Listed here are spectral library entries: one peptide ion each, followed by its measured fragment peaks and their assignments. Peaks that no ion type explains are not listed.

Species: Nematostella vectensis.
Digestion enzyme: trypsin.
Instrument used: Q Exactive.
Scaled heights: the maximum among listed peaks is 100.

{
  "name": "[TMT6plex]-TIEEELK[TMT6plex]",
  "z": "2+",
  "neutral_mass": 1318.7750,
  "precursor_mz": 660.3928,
  "ions": [[102.055, 3, "E immonium"], [230.169, 100, "whole tag"], [303.222, 5, "a1"], [331.217, 12, "b1"], [376.274, 16, "y1"], [444.302, 4, "b2"], [489.358, 9, "y2"], [573.341, 5, "b3"], [618.399, 5, "y3"], [651.386, 5, "p-H2O++"], [674.390, 2, "a4"], [702.380, 4, "b4"], [747.441, 5, "y4"], [831.427, 9, "b5"], [876.484, 7, "y5"], [944.507, 4, "b6"], [989.565, 7, "y6"]]
}
Match confidence: 90%
Not ruled out: [TMT6plex]-TLEEEIK[TMT6plex] (prob. 5%)

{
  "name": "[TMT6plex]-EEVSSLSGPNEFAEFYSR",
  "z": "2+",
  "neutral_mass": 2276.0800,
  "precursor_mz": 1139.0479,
  "ions": [[102.055, 11, "E immonium"], [112.087, 12, "R-NH3 immonium"], [120.081, 22, "F immonium"], [136.076, 12, "Y immonium"], [158.092, 12, "y1-NH3"], [175.118, 54, "y1"], [230.170, 98, "whole tag"], [262.151, 16, "y2"], [331.217, 39, "a1"], [359.211, 54, "b1"], [460.260, 24, "a2"], [488.254, 100, "b2"], [559.329, 26, "a3"], [572.279, 33, "y4"], [587.323, 54, "b3"], [656.347, 11, "b4-H2O"], [674.352, 40, "b4"], [733.392, 15, "a5"], [743.377, 23, "b5-H2O"], [761.384, 63, "b5"], [772.362, 16, "y6"], [846.475, 12, "a6"], [856.460, 23, "b6-H2O"], [874.466, 55, "b6"], [919.429, 26, "y7"], [933.512, 13, "a7"], [961.498, 26, "b7"], [1000.513, 12, "b8-H2O"], [1018.526, 32, "b8"], [1048.467, 10, "y8"], [1259.566, 41, "y10"], [1316.591, 46, "y11"], [1358.655, 12, "b11"], [1403.620, 73, "y12"], [1516.706, 29, "y13"], [1576.759, 11, "b13"], [1603.730, 28, "y14"], [1690.769, 85, "y15"], [1705.797, 15, "b14"], [1789.829, 30, "y16"], [1918.862, 21, "y17"]]
}
Match confidence: 99%

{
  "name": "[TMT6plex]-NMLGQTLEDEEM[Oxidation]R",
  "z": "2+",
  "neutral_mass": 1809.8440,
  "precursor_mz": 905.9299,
  "ions": [[102.055, 11, "E immonium"], [112.087, 13, "R-NH3 immonium"], [158.092, 14, "y1-NH3"], [175.118, 56, "y1"], [230.169, 100, "whole tag"], [258.155, 49, "y2-CH4SO"], [316.217, 9, "a1"], [322.153, 8, "y2"], [344.212, 49, "b1"], [387.197, 12, "y3-CH4SO"], [447.257, 19, "a2"], [475.252, 38, "b2"], [516.240, 37, "y4-CH4SO"], [580.238, 9, "y4"], [588.334, 29, "b3"], [631.266, 13, "y5-CH4SO"], [645.356, 10, "b4"], [773.413, 23, "b5"], [873.925, 23, "p-CH4SO++"], [897.418, 10, "p-NH3++"], [1159.518, 22, "y10-CH4SO"]]
}
Match confidence: 99%

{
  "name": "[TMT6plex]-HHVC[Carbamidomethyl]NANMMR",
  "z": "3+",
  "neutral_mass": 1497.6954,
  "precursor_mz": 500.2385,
  "ions": [[104.053, 7, "M immonium"], [110.071, 100, "H immonium"], [112.087, 4, "R-NH3 immonium"], [133.043, 10, "C(cam) immonium"], [158.092, 6, "y1-NH3"], [175.118, 25, "y1"], [184.117, 2, "b1++"], [186.087, 5, "internal NA"], [209.139, 7, "internal HV-CO"], [237.134, 3, "internal HV"], [246.090, 2, "internal NM"], [260.105, 2, "internal VC[Carbamidomethyl]"], [275.080, 6, "internal C[Carbamidomethyl]N"], [289.132, 6, "y2-NH3"], [300.129, 2, "internal NAN"], [306.158, 4, "y2"], [317.126, 2, "internal ANM"], [339.233, 15, "a1"], [346.117, 4, "internal C[Carbamidomethyl]NA"], [367.228, 83, "b1"], [420.171, 3, "y3-NH3"], [437.198, 6, "y3"], [460.160, 3, "internal C[Carbamidomethyl]NAN"], [476.291, 37, "a2"], [504.286, 82, "b2"], [534.214, 4, "y4-NH3"], [551.240, 9, "y4"], [575.359, 14, "a3"], [603.353, 14, "b3"], [622.278, 10, "y5"], [719.292, 4, "y6-NH3"], [735.390, 3, "a4"], [736.319, 15, "y6"], [763.384, 4, "b4"], [849.434, 2, "a5"], [877.427, 7, "b5"], [879.323, 5, "y7-NH3"], [896.350, 25, "y7"], [948.464, 4, "b6"], [995.417, 6, "y8"], [1045.479, 2, "b7-NH3"], [1062.505, 5, "b7"], [1132.478, 2, "y9"]]
}
Match confidence: 99%